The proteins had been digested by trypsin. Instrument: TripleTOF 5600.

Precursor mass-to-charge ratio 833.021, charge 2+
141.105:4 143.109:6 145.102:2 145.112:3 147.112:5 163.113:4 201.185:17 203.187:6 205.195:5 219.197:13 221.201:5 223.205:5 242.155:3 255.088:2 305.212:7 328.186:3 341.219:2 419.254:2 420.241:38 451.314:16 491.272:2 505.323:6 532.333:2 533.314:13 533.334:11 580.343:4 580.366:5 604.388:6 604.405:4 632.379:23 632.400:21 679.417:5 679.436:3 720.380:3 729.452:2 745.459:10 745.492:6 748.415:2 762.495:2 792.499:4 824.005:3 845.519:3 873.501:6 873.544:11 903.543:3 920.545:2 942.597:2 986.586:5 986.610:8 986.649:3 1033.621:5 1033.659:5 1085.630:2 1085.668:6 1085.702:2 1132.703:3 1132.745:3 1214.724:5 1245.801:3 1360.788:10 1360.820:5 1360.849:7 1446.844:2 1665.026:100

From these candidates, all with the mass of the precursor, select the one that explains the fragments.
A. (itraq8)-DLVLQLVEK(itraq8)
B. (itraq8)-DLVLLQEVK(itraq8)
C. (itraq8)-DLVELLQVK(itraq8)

Option A: (itraq8)-DLVLQLVEK(itraq8). Counting the matched b and y ions gives 14 for A, 10 for B and 8 for C.

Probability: 99%
Peak assignments:
- 305.212: whole tag
- 341.219: int. VLQ
- 420.241: b(1)
- 451.314: y(1)
- 505.323: a(2)
- 533.314: b(2)
- 580.366: y(2)
- 604.405: a(3)
- 632.400: b(3)
- 679.436: y(3)
- 792.499: y(4)
- 824.005: prec-18(2+)
- 873.544: b(5)
- 903.543: y(5)-17
- 986.610: b(6)
- 1033.659: y(6)
- 1085.702: b(7)
- 1132.745: y(7)
- 1214.724: b(8)
- 1245.801: y(8)